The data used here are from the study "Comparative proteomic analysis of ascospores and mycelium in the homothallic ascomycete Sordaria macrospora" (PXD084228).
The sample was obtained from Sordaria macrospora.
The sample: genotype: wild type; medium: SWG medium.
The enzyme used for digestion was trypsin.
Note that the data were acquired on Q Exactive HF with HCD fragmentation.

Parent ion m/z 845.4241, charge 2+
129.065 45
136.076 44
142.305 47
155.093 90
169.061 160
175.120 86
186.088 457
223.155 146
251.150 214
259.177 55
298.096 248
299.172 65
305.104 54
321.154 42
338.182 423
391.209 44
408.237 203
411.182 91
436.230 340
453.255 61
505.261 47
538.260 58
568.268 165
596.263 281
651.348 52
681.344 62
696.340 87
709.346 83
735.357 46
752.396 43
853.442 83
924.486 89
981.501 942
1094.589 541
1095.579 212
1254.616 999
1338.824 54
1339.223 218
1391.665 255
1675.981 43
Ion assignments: {"129.065": "internal GA", "136.076": "immonium Y", "169.061": "b2-NH3", "175.120": "y1", "186.088": "b2", "223.155": "internal LH-CO", "251.150": "internal LH", "298.096": "internal HC[+57.0215]", "299.172": "b3", "321.154": "y2-NH3", "338.182": "y2", "408.237": "a4", "411.182": "internal LHC[+57.0215]", "436.230": "b4", "538.260": "y4", "568.268": "a5", "596.263": "b5", "651.348": "y5", "696.340": "y12²⁺", "709.346": "b6", "752.396": "y6", "853.442": "y7", "924.486": "y8", "981.501": "y9", "1094.589": "y10", "1254.616": "y11", "1391.665": "y12"}
Candidate: GQLHC[+57.0215]IGATTLAEYR
Probability correct: 0.99
Modified residues: carbamidomethylation on C5
Error: +1.9 ppm
Bond coverage: 12 of 14
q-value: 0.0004
Protein: Clp R domain-containing protein (SMACR_08097, A0A8S8ZQW4)
Neutral mass: 1688.834 Da